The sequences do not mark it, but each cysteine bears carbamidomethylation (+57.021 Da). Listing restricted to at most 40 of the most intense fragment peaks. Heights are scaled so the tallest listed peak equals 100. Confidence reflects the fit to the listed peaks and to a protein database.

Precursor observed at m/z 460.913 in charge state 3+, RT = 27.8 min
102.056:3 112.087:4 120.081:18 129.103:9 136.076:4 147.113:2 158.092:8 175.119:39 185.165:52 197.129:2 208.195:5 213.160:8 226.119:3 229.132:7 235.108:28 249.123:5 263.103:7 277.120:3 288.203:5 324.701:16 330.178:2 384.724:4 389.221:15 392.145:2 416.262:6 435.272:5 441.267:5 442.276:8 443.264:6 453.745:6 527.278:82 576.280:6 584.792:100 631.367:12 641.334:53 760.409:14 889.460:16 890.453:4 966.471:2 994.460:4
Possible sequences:
1) VLDFEEGRFLR, probability 0.99
Calculated monoisotopic mass: 1379.7197 Da | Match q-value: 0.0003 | Order not fixed by the main ion series: G7-R8
Fragment assignments: immonium E = 102.056, immonium R-NH3 = 112.087, immonium F = 120.081, y1-NH3 = 158.092, y1 = 175.119, a2 = 185.165, b2 = 213.160, DF-CO internal = 235.108, FE-CO internal = 249.123, DF internal = 263.103, FE internal = 277.120, y2 = 288.203, y5 2+ = 324.701, y6 2+ = 389.221, DFE internal = 392.145, y3 = 435.272, y7 2+ = 453.745, y8 2+ = 527.278, y9-NH3 2+ = 576.280, y9 2+ = 584.792, y5-NH3 = 631.367, y10 2+ = 641.334, y6-NH3 = 760.409, y7-NH3 = 889.460

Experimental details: The proteins had been digested by trypsin. Run on Q Exactive, fragmented with HCD.